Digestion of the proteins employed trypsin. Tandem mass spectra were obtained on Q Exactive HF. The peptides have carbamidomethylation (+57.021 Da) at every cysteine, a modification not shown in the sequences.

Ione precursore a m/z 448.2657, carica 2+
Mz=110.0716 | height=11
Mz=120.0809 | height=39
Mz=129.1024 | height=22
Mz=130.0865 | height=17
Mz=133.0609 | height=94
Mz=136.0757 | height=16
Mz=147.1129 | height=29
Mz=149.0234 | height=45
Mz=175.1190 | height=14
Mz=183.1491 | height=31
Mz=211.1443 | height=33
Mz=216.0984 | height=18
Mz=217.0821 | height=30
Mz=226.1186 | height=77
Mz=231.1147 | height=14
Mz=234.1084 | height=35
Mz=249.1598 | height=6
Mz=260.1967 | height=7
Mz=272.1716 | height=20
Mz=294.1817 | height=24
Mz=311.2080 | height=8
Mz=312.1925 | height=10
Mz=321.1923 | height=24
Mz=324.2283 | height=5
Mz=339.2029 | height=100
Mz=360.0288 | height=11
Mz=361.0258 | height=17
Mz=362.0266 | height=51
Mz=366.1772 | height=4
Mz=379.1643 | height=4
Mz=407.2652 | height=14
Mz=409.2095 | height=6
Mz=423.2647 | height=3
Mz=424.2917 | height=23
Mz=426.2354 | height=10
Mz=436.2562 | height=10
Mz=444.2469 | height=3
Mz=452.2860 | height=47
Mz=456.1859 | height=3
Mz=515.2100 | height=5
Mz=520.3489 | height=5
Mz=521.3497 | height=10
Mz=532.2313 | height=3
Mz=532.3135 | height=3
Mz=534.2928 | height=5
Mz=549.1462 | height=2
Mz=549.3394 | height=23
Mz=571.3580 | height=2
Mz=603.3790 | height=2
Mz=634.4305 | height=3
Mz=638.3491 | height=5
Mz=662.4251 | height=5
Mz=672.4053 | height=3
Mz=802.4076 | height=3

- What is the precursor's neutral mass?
  Result 894.517 Da; calc: (m/z − 1.00728) × 2.

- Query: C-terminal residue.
  N, that is, asparagine.

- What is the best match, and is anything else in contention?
  LPQLPITN
Estimated confidence: 99%
Close rivals: none in contention

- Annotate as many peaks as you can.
  133.06 (y1), 183.15 (a2), 211.14 (b2), 216.10 (y2-H2O), 217.08 (y2-NH3), 226.12 (int(PQ)), 234.11 (y2), 294.18 (int(PIT-H2O)), 311.21 (a3), 312.19 (int(PIT)), 321.19 (b3-H2O), 324.23 (int(LPI)), 339.20 (b3), 424.29 (a4), 426.24 (y4-H2O), 436.26 (int(PQLP)), 444.25 (y4), 452.29 (b4), 532.31 (b5-NH3), 549.34 (b5), 634.43 (a6), 662.43 (b6)

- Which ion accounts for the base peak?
  At m/z 339.2029: b3, corresponding to the first 3 residues (LPQ), charge 1+.